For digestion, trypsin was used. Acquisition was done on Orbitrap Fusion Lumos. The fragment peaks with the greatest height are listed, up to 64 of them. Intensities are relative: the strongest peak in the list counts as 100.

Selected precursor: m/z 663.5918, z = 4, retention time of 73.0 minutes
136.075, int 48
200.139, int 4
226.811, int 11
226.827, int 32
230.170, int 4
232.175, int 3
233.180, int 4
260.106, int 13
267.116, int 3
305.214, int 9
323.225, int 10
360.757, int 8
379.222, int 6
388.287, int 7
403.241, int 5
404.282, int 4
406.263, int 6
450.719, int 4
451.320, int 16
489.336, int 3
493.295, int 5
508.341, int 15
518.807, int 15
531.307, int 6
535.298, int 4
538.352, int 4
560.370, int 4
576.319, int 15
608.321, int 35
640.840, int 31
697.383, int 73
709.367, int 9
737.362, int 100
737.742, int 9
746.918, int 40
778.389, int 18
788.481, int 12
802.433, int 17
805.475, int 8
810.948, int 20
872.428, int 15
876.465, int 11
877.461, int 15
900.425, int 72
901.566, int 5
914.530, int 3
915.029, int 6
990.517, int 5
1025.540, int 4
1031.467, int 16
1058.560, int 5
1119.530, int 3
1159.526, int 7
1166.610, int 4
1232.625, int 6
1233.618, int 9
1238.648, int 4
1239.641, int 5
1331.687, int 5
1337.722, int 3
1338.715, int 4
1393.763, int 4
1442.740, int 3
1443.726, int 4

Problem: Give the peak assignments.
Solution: y3 2+ +K(+304.21)LR 360.757, y6 2+ +NSD 518.807, y7 2+ +D 576.319, y8 2+ +E 640.840, y9 +L 1393.763, y9 2+ 697.383, y10 2+ +V 746.918, y11 2+ +Q 810.948, y12 2+ +M 876.465, b1 +(+304.21)-T 406.263, b2 +S 493.295, b3 +D 608.321, b4 +E 737.362, b5 +Y 900.425, b6 +M 1031.467, b7 +Q 1159.526, y11-NH3 2+ 802.433, a4 709.367, a5 872.428, int(MQ) 260.106, imm Y 136.075, cleaved tag 305.214

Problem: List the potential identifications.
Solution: (+304.21)-TSDEYMQVLEDNSDK(+304.21)LR
Estimated probability: 99%
Could also be: none in contention

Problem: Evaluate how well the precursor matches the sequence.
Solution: That is an error of -0.9 ppm, since the calculated m/z is 663.5924.

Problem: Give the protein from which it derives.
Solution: Lipoprotein (Bd3129, Q6MIM5), residues 31 to 47.

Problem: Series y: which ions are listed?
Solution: y3, y6, y7, y8, y9, y10, y11 and y12.

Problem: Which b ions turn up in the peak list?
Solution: b1, b2, b3, b4, b5, b6 and b7.